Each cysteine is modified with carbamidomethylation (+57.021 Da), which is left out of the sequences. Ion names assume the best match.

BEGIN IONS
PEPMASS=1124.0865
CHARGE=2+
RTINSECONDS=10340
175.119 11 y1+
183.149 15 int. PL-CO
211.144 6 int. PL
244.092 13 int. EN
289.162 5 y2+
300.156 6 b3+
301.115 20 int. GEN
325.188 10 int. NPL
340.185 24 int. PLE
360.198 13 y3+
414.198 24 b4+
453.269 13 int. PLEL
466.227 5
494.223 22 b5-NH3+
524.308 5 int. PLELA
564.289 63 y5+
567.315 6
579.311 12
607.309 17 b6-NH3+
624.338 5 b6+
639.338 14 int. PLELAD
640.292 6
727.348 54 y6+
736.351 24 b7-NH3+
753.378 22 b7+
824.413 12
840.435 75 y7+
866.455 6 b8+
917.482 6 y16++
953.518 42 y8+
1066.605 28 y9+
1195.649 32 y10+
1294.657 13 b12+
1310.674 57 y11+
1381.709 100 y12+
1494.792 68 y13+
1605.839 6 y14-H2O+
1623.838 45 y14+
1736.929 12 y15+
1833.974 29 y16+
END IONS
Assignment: IGENPLELADELILYGFANR
ID confidence: secure, 99%
Modifications: none
Molecular formula: C102H159N25O32
Calculated mass: 2246.1583 Da
Mass error: +0.1 ppm
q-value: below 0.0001
From protein: Nuclear receptor-binding protein homolog (NEMVEDRAFT_v1g237308, A7SJJ9)
Protein positions: 448-467
Taxon: Nematostella vectensis
Precursor neutral mass: 2246.158 Da

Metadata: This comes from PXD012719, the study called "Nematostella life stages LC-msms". Sampled organism(s): Nematostella vectensis. The peptides come from proteins digested with trypsin. Peptides were fragmented with HCD and the spectra were recorded on Q Exactive.